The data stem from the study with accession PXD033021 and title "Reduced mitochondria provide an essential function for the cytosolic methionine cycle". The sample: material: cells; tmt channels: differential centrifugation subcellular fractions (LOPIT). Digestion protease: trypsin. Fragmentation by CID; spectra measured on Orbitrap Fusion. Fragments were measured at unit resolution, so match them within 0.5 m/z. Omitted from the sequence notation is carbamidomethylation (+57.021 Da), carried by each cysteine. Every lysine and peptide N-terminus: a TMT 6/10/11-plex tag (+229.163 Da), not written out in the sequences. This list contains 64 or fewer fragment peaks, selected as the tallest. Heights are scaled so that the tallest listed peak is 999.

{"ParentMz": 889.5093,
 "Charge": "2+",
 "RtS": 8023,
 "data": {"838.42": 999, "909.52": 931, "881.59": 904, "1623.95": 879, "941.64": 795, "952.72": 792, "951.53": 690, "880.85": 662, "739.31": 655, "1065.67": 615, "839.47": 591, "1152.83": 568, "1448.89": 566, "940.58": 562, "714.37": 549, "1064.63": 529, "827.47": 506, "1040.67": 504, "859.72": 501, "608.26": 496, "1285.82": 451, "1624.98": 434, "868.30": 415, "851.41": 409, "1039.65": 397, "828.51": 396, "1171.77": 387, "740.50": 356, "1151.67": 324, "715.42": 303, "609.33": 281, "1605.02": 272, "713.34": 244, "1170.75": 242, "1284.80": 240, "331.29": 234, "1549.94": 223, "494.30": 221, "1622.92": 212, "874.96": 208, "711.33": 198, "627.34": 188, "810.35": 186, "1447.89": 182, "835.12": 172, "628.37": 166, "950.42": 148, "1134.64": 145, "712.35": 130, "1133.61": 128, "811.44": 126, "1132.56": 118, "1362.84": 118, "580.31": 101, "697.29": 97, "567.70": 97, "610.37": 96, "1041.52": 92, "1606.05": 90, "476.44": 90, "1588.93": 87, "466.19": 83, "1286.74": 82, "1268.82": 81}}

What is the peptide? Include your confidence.
* TYNMVIISPILER (0.99)

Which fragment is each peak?
m/z 838.42: b5
m/z 951.53: b6
m/z 880.85: precursor-18^2
m/z 739.31: b4
m/z 839.47: b5+i
m/z 940.58: y8
m/z 714.37: y6
m/z 1064.63: b7
m/z 827.47: y7
m/z 608.26: b3
m/z 1039.65: y9
m/z 740.50: b4+i
m/z 1151.67: b8
m/z 715.42: y6+i
m/z 1170.75: y10
m/z 1284.80: y11
m/z 331.29: b1
m/z 494.30: b2
m/z 711.33: a4
m/z 627.34: y5
m/z 810.35: a5
m/z 1447.89: y12
m/z 1134.64: b8-17
m/z 1133.61: b8-18
m/z 580.31: a3
m/z 697.29: y6-17
m/z 466.19: a2